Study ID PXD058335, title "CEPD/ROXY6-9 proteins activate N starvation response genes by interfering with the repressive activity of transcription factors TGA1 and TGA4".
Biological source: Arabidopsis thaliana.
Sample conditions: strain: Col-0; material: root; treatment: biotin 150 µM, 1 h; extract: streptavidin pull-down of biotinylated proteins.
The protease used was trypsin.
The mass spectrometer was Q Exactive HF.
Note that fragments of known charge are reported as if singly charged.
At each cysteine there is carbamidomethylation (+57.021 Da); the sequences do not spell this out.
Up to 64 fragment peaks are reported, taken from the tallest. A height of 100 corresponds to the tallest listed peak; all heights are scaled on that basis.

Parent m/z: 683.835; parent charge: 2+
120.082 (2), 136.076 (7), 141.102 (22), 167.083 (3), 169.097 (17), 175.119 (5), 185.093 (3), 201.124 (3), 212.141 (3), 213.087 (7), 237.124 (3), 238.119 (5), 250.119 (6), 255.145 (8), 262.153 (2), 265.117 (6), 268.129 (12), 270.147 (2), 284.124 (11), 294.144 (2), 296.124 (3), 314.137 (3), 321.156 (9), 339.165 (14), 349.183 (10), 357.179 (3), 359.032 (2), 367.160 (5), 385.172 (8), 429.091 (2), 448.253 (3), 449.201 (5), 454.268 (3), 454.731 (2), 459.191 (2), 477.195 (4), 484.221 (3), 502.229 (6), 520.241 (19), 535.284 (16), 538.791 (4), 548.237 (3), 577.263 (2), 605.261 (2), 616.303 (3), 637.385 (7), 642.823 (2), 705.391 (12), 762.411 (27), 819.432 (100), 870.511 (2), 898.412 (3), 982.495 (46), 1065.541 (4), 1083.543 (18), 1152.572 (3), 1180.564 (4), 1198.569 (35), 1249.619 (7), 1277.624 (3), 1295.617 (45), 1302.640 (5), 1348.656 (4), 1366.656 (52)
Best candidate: APS(fo)TYGGGLSVSSR
Probability correct: 0.90
Alternatives: none found
Monoisotopic mass: 1365.6525 Da
Matched intensity: 80%
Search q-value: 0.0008
Protein: Keratin, type I cytoskeletal 16 (KRT16, P08779)
Residues: 42-55
Species: Homo sapiens
Assigned peaks:
136.08 → imm Y
141.10 → a(2)
169.10 → b(2)
175.12 → y(1)
185.09 → internal-PS(fo)-CO
201.12 → internal-LS
213.09 → internal-PS(fo)
237.12 → internal-TY-CO
262.15 → y(2)
265.12 → internal-TY
284.12 → b(3)
296.12 → internal-PS(fo)T-H2O
314.14 → internal-PS(fo)T
349.18 → y(3)
357.18 → a(4)
367.16 → b(4)-H2O
385.17 → b(4)
448.25 → y(4)
477.20 → internal-PS(fo)TY
520.24 → a(5)
535.28 → y(5)
548.24 → b(5)
577.26 → a(6)
605.26 → b(6)
705.39 → y(7)
762.41 → y(8)
819.43 → y(9)
982.50 → y(10)
1065.54 → y(11)-H2O
1083.54 → y(11)
1180.56 → y(12)-H2O
1198.57 → y(12)
1277.62 → y(13)-H2O
1295.62 → y(13)
1366.66 → precursor